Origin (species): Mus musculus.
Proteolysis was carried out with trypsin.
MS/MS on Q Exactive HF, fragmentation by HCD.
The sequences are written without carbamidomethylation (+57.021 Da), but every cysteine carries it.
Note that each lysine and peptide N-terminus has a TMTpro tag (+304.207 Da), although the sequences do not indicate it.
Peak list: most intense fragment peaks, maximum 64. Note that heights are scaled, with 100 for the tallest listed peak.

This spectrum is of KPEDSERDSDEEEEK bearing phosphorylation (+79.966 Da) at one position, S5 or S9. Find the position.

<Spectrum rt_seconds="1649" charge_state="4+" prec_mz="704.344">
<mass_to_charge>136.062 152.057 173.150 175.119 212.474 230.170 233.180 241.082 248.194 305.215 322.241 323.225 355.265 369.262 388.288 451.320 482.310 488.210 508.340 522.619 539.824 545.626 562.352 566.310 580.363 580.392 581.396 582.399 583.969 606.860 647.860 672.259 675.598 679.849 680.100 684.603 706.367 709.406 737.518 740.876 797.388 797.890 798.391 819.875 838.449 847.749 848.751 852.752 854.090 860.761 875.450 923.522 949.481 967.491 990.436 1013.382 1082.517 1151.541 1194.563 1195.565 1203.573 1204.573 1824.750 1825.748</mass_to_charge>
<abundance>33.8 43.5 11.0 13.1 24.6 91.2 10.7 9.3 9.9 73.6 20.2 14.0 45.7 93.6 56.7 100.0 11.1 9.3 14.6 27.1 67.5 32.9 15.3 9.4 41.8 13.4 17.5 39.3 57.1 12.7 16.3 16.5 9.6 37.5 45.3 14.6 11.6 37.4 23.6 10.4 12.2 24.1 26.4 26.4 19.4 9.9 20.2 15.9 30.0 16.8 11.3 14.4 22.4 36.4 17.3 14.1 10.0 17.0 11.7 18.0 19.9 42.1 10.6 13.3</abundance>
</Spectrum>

Ion evidence (b8+++ at 522.619 and b6++ at 647.860) fits S9, not S5. The modification is assigned to S9: KPEDSERDS[+79.9663]DEEEEK.

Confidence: 0.95
Fragment matches: 305.215 [tag ion], 369.262 [b1++], 451.320 [y1], 482.310 [b3++], 488.210 [internal DSER], 522.619 [b8+++], 539.824 [b4++], 562.352 [y2-H2O], 580.363 [y2], 647.860 [b6++], 679.849 [prec-H3PO4++++], 680.100 [prec-H3PO4++++ 13C], 709.406 [y3], 737.518 [b1], 819.875 [y11-H3PO4++], 838.449 [y4], 875.450 [b10-H3PO4++], 949.481 [y5-H2O], 967.491 [y5], 990.436 [y14-H3PO4++], 1082.517 [y6], 1151.541 [y7-H3PO4]